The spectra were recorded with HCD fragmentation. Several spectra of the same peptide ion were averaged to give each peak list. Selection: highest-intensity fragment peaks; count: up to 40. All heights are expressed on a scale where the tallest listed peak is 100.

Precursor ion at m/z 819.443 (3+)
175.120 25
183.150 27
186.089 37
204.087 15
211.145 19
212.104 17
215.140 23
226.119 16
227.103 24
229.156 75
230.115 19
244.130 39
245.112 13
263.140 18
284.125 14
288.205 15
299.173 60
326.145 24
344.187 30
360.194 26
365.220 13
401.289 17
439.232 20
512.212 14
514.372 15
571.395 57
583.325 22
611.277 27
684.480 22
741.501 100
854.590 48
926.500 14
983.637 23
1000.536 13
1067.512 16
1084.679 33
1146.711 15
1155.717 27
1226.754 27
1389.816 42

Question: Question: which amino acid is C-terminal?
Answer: R, arginine.

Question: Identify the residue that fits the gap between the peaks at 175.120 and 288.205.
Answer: The gap equals 113.085 and corresponds to leucine or isoleucine (L/I), which has a residue mass of 113.084.

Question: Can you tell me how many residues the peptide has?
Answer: Its length is 24 residues.

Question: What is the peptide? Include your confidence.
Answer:
  NAISAPGENNVYAATELGLGILLR [confident]

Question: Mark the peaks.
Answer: {"y(1)+": 175.12, "y(2)+": 288.21, "y(3)+": 401.29, "y(4)+": 514.37, "y(5)+": 571.40, "y(6)+": 684.48, "y(7)+": 741.50, "y(8)+": 854.59, "y(9)+": 983.64, "y(10)+": 1084.68, "y(11)+": 1155.72, "y(12)+": 1226.75, "y(13)+": 1389.82, "b(2)+": 186.09, "b(3)+": 299.17, "b(11)+": 1067.51, "b(5)-H2O+": 439.23, "int APG": 226.12, "int AAT": 244.13, "int VY": 263.14, "int PGE": 284.13, "int TEL": 344.19, "int PGENN": 512.21, "int PGENNV": 611.28}

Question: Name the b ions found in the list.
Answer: b2, b3 and b11.

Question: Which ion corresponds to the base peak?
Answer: m/z: 741.501 | Ion: y(7)+ | Description: the last 7 residues (GLGILLR), charge 1+

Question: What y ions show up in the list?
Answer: y1, y2, y3, y4, y5, y6, y7, y8, y9, y10, y11, y12 and y13.

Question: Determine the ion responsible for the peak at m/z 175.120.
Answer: What appears at m/z 175.120 is y(1)+, namely the last residue (R), charge 1+.